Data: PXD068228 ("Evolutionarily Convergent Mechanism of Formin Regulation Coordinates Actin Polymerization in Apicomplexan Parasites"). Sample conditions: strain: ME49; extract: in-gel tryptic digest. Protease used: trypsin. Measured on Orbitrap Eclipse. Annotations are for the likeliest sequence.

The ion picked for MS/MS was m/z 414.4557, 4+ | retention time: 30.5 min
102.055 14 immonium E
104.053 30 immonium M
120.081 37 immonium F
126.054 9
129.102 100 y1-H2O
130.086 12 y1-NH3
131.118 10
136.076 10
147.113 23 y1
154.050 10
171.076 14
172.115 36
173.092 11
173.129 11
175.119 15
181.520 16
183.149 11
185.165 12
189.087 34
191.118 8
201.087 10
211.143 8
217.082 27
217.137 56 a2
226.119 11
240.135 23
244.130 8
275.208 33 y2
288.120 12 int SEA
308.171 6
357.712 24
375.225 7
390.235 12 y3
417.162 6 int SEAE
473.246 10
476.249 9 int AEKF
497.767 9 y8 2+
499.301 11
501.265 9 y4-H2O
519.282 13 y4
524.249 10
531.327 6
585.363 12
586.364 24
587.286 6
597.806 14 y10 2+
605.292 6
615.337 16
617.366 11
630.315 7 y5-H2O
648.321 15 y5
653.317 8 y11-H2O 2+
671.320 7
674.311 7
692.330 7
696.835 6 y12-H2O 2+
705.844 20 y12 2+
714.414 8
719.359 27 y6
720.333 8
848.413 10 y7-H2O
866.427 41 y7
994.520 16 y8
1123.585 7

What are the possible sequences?
MISEAEKFAEEDKK - 99%

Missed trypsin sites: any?
2, namely after K7 and K13.